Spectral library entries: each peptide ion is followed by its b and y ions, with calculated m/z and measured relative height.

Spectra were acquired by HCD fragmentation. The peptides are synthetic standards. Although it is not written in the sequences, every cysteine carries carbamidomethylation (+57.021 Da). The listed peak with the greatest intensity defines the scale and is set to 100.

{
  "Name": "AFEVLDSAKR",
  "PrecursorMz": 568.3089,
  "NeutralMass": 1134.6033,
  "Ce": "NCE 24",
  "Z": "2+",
  "mass": [175.119,219.113,303.214,345.201,348.155,374.251,394.735,447.224,459.256,461.283,532.790,560.308,576.310,675.335,689.394,762.367,788.462,833.404,917.505,1064.573],
  "abundance": [12.0,68.0,3.0,3.0,69.0,4.0,15.0,30.0,66.0,27.0,34.0,13.0,65.0,5.0,100.0,2.0,58.0,1.0,60.0,1.0],
  "ann": ["y1","b2","y2","y6++","b3","y3","y7++","b4","y8++","y4","y9++","b5","y5","b6","y6","b7","y7","b8","y8","y9"]
}

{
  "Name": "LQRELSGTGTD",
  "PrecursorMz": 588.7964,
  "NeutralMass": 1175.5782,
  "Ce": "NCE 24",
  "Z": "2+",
  "mass": [134.045,235.092,242.150,292.114,392.719,393.162,398.251,443.243,450.183,471.754,522.278,527.294,532.254,537.215,640.378,650.299,727.410,779.342,784.431,885.479,935.443,942.500,1043.548,1063.501],
  "abundance": [14.0,83.0,26.0,51.0,2.0,16.0,16.0,17.0,32.0,31.0,100.0,13.0,6.0,44.0,80.0,5.0,54.0,4.0,35.0,86.0,30.0,73.0,5.0,3.0],
  "ann": ["y1","y2","b2","y3","b7++","y4","b3","b8++","y5","b9++","b10++","b4","y10++","y6","b5","y7","b6","y8","b7","b8","y9","b9","b10","y10"]
}

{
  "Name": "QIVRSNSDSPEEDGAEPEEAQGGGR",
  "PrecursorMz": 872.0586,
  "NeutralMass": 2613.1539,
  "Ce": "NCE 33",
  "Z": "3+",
  "mass": [242.150,346.183,450.712,474.242,497.319,545.279,674.322,698.394,803.364,900.417,987.485,1029.460,1100.497,1157.518,1213.581,1272.545,1401.588,1457.650,1714.715],
  "abundance": [4.0,9.0,19.0,8.0,4.0,16.0,17.0,3.0,7.0,100.0,22.0,13.0,5.0,9.0,6.0,4.0,3.0,3.0,4.0],
  "ann": ["b2","y4","y9++","y5","b4","y6","y7","b6","y8","y9","b9","y10","y11","y12","b11","y13","y14","b13","y17"]
}

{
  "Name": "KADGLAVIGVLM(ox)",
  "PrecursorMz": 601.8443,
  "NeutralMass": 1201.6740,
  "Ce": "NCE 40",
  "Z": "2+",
  "mass": [166.053,200.139,279.137,315.166,372.188,378.206,384.734,435.227,485.272,548.311,556.309,655.377,768.461,825.483,924.551],
  "abundance": [100.0,2.0,64.0,5.0,2.0,1.0,1.0,2.0,9.0,2.0,14.0,25.0,5.0,18.0,10.0],
  "ann": ["y1","b2","y2","b3","b4","y3","b8++","y4","b5","y5","b6","b7","b8","b9","b10"]
}